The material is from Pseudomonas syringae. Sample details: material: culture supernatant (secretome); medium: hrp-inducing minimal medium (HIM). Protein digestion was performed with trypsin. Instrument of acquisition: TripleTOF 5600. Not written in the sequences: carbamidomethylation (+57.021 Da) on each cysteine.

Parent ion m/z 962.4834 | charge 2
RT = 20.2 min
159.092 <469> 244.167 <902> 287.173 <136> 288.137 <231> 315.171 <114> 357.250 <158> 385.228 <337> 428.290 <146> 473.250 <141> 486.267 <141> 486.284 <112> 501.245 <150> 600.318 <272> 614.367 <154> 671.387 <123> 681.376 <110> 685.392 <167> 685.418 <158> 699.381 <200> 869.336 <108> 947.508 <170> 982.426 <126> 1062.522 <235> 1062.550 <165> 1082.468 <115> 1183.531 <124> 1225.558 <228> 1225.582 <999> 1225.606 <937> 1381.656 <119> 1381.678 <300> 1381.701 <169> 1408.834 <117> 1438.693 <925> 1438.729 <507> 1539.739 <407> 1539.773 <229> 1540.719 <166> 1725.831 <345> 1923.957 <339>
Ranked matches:
1. VVWTGGVYDFDAWAIPK [0.99]
Mods: none; Monoisotopic mass: 1922.9567 Da; Share of listed intensity explained: 65%
Annotation:
mz,ion
159.092,imm(W)
244.167,y2+
288.137,internal WT
357.250,y3+
385.228,b3+
428.290,y4+
486.267,b4+
600.318,b6+
614.367,y5+
671.387,a7+
681.376,b7-H2O+
685.392,y6+
699.381,b7+
947.508,y8+
1062.522,y9+
1225.582,y10+
1381.678,y12+
1438.693,y13+
1539.739,y14+
1725.831,y15+
1923.957,precursor+